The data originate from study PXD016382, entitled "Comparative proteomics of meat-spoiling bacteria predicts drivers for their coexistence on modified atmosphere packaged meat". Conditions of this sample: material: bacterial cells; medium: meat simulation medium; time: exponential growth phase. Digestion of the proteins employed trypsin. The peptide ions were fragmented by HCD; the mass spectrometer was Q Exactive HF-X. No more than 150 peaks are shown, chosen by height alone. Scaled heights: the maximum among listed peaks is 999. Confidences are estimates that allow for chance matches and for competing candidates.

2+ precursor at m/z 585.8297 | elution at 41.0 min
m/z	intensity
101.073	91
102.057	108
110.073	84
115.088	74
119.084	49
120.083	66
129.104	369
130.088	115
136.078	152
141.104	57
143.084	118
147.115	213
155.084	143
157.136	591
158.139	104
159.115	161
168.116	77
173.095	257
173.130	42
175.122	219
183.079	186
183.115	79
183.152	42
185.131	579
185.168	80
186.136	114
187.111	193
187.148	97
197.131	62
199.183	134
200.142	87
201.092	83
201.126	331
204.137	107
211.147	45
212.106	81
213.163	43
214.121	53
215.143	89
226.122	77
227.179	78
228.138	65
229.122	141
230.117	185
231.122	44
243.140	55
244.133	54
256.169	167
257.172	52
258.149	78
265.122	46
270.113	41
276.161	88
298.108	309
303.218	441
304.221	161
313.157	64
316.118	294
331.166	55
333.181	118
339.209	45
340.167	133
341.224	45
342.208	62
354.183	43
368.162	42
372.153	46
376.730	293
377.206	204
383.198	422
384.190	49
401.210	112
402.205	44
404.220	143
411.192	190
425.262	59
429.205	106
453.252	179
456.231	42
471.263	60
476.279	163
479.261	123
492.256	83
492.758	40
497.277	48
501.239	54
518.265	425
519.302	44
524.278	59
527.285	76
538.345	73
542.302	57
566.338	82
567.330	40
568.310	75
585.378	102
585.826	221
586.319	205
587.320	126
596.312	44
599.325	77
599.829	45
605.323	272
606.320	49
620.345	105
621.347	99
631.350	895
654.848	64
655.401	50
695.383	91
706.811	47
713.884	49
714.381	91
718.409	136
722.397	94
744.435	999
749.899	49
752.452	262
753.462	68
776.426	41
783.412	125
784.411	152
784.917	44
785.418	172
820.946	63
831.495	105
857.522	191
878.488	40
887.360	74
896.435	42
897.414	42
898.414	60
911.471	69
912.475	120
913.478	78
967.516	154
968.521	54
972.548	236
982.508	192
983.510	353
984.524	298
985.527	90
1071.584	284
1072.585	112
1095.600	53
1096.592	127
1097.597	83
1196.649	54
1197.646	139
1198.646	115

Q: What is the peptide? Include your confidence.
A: VSH[+15.9949]LIEVTEK (prob. 90%)

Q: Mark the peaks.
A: y1 = 147.115 | y2 = 276.161 | y3 = 377.206 | y4 = 476.279 | y5 = 605.323 | y6 = 718.409 | y7 = 831.495 | y9 = 1071.584 | b2 = 187.111 | b3 = 340.167 | b4 = 453.252 | b5 = 566.338 | b6 = 695.383 | y1-H2O = 129.104 | y1-NH3 = 130.088 | y2-H2O = 258.149 | y8-NH3 = 967.516 | a2 = 159.115 | a5 = 538.345 | imm. E = 102.057 | imm. H = 110.073 | y5+i = 606.320 | y8-NH3+i = 968.521 | y9+i = 1072.585

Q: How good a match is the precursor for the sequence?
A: Error +13.4 ppm vs. calculated m/z 585.8219.

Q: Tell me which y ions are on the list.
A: y1, y2, y3, y4, y5, y6, y7 and y9.